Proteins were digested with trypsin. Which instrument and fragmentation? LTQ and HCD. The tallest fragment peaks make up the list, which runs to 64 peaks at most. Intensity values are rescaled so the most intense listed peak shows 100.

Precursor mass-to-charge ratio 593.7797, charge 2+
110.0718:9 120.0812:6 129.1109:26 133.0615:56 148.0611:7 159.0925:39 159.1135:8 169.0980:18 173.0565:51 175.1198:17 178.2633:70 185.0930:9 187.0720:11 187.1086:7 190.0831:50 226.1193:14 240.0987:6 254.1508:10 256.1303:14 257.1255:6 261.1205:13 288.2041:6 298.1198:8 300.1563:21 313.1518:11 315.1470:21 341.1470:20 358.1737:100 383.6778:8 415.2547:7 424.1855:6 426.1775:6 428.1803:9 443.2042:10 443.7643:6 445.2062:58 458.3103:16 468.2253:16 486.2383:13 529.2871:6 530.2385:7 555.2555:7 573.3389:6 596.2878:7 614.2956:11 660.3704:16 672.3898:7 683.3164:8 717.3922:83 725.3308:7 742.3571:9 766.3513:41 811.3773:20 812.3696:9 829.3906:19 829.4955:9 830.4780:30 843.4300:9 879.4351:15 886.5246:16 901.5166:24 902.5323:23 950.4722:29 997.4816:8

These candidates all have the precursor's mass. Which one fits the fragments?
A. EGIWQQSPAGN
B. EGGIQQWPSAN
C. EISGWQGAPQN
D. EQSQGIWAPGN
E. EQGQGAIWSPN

(A)
Counting the matched b and y ions gives 12 for A, 2 for B, 6 for C, 5 for D and 1 for E.

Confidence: almost certain
Peak identities:
y1	133.0615
W immonium	159.0925
int(PA)	169.0980
y2-17	173.0565
int(SP)	185.0930
b2	187.0720
y2	190.0831
int(PAG)	226.1193
int(SPA)	256.1303
int(QQ)	257.1255
y3	261.1205
b3	300.1563
int(QSP)	313.1518
int(WQ)	315.1470
y4-17	341.1470
y4	358.1737
y5-17	428.1803
int(WQQ)	443.2042
y5	445.2062
b4-18	468.2253
b4	486.2383
int(WQQS)	530.2385
y6-18	555.2555
b5-18	596.2878
b5	614.2956
y7-18	683.3164
b6-17	725.3308
b6	742.3571
b7-18	811.3773
b7	829.3906
b9	997.4816
Likely also present: LHAAGNSDLAIGSDGLIR/3 at m/z 593.99, with y1 175.1198, y2 288.2041, y4 458.3103, y5 573.3389, y6 660.3704, y7 717.3922, b8 766.3513, y8 830.4780, b9 879.4351, y9 901.5166, b10 950.4722